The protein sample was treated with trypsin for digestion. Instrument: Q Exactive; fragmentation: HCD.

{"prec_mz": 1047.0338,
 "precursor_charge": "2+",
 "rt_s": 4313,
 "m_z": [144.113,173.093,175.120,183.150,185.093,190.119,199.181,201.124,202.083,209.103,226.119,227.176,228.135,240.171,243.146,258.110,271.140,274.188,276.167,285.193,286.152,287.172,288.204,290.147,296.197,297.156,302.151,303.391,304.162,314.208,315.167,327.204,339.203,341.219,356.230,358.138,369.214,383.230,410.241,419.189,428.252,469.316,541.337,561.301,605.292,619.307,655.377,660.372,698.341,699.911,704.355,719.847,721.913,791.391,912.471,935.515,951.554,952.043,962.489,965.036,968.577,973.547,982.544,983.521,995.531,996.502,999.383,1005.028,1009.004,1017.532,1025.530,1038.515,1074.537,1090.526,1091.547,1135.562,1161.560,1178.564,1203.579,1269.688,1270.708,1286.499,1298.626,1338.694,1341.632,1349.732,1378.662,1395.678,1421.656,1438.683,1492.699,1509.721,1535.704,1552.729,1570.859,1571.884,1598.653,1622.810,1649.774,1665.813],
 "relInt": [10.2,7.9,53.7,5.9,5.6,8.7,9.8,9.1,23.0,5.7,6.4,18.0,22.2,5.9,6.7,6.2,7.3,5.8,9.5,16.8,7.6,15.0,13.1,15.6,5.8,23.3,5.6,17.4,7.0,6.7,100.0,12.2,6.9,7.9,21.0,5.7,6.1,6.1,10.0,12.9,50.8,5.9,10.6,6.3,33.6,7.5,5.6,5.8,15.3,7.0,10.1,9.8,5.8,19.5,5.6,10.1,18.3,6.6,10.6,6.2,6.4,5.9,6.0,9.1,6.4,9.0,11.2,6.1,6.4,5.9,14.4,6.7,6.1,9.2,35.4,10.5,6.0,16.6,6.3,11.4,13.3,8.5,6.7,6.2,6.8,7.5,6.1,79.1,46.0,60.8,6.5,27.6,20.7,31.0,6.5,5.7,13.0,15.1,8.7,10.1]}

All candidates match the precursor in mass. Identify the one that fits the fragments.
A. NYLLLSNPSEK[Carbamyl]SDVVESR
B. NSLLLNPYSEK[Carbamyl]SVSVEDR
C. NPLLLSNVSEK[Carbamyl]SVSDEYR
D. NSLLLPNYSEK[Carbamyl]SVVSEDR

Select B (NSLLLNPYSEK[Carbamyl]SVSVEDR). For the b and y ions, the match counts are 6 for A, 18 for B, 2 for C and 16 for D.

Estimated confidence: 0.90
Peak annotations: 315.167 = b3, 1438.683 = y12, 175.120 = y1, 428.252 = b4, 1421.656 = y12-NH3, 605.292 = y5, 1552.729 = y13, 297.156 = b3-H2O, 202.083 = b2, 228.135 = internal LN, 1535.704 = y13-NH3, 791.391 = y7, 227.176 = internal LL, 1178.564 = y10, 290.147 = y2, 287.172 = a3, 419.189 = y3, 541.337 = b5, 962.489 = y8, 704.355 = y6, 1665.813 = y14, 410.241 = b4-H2O, 199.181 = internal LL-CO, 719.847 = y12++, 201.124 = internal SL, 341.219 = internal LLN, 1341.632 = y11, 314.208 = internal SLL, 1038.515 = precursor-NH3++, 296.197 = internal SLL-H2O, 655.377 = b6